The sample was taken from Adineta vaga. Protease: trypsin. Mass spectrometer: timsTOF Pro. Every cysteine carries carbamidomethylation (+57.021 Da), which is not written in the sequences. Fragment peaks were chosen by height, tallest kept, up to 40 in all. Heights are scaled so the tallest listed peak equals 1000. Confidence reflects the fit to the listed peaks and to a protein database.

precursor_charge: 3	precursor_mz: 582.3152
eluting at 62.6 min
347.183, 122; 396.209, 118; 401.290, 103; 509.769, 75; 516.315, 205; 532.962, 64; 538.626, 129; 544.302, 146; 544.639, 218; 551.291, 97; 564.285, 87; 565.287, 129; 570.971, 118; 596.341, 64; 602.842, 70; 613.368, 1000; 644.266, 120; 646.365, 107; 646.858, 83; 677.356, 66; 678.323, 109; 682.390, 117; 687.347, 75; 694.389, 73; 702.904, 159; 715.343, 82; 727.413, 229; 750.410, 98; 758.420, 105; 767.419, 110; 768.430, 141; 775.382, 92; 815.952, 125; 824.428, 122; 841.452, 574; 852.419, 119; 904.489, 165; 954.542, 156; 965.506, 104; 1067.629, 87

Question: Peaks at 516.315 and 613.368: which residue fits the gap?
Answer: Gap of 97.053 observed, consistent with residue mass 97.053 for proline (P).

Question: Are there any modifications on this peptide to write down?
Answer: No.

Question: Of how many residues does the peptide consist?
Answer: A total of 15 residues.

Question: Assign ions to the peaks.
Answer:
396.209	b(7)^2
401.290	y(3)
509.769	b(9)^2
516.315	y(4)
544.302	y(14)^3
544.639	y(14)^3 13C
596.341	y(5)-NH3
602.842	y(10)^2
613.368	y(5)
646.365	y(11)^2
678.323	b(6)
694.389	y(12)-NH3^2
702.904	y(12)^2
727.413	y(6)
758.420	y(13)-H2O^2
767.419	y(13)^2
815.952	y(14)^2
824.428	y(7)-NH3
841.452	y(7)
904.489	b(8)
954.542	y(8)
1067.629	y(9)

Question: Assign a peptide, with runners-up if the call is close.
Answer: {"NPEISHLLNNPDLLR": "almost certain"}